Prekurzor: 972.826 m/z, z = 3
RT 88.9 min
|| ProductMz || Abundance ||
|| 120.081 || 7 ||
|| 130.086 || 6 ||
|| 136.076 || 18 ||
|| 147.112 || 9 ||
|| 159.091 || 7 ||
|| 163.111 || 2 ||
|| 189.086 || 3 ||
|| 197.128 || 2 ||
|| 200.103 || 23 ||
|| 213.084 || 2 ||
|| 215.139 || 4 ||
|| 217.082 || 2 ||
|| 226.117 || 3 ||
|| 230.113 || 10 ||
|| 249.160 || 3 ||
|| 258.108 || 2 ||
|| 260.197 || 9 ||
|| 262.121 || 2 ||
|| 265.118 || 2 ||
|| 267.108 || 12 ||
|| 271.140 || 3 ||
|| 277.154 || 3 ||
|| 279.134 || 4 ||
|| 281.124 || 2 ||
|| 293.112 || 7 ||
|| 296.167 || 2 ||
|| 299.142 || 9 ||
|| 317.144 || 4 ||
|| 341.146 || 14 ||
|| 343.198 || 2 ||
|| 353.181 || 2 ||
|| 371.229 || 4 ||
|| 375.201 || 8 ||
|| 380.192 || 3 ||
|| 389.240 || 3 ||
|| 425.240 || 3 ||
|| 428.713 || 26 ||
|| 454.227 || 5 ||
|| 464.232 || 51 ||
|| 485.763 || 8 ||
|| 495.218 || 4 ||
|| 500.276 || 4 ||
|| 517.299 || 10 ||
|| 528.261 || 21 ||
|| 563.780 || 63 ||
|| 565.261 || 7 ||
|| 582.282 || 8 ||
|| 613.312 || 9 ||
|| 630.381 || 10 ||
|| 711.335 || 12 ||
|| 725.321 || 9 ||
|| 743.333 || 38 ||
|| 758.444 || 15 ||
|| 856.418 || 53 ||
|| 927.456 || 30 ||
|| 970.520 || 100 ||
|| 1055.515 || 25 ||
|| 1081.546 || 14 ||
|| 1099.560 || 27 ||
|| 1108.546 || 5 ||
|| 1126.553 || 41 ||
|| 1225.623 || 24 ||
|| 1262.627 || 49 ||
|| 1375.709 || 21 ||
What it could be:
#1 HELDTFLAQAVSTQLYEPDQLQELK | 0.99
Mods: none | Intensity explained: 92% | Bond coverage: 19 of 24 | Source protein: Constitutive coactivator of PPAR-gamma-like protein 2 (Fam120c, Q8C3F2) | Order not shown by the fragments: H1-E2, T5-F6, S12-Q14, P18-D19
Ions assigned:
| m/z | ion |
|---|---|
| 147.112 | y1 |
| 260.197 | y2 |
| 389.240 | y3 |
| 517.299 | y4 |
| 630.381 | y5 |
| 758.444 | y6 |
| 970.520 | y8 |
| 485.763 | y8^2+ |
| 1099.560 | y9 |
| 1262.627 | y10 |
| 1375.709 | y11 |
| 267.108 | b2 |
| 380.192 | b3 |
| 495.218 | b4 |
| 743.333 | b6 |
| 856.418 | b7 |
| 428.713 | b7^2+ |
| 927.456 | b8 |
| 464.232 | b8^2+ |
| 1055.515 | b9 |
| 528.261 | b9^2+ |
| 1126.553 | b10 |
| 563.780 | b10^2+ |
| 1225.623 | b11 |
| 613.312 | b11^2+ |
| 130.086 | y1-NH3 |
| 371.229 | y3-H2O |
| 500.276 | y4-NH3 |
| 1081.546 | y9-H2O |
| 725.321 | b6-H2O |
| 1108.546 | b10-H2O |
| 189.086 | int. ST |
| 200.103 | int. AQ |
| 217.082 | int. DT |
| 230.113 | int. TQ |
| 249.160 | int. LY-CO |
| 258.108 | int. QE |
| 265.118 | int. YE-CO |
| 271.140 | int. AQA |
| 277.154 | int. LY |
| 293.112 | int. YE |
| 317.144 | int. STQ |
| 341.146 | int. PDQ |
| 343.198 | int. TQL |
| 454.227 | int. PDQL |
| 711.335 | int. PDQLQE |
| 120.081 | imm(F) |
| 136.076 | imm(Y) |

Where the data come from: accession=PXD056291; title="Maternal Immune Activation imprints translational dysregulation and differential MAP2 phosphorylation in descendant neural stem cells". Sample from Mus musculus. Sample details: material: neural stem cell line from fetal forebrain. Enzyme: trypsin. The mass spectrometer used for acquisition was Q Exactive.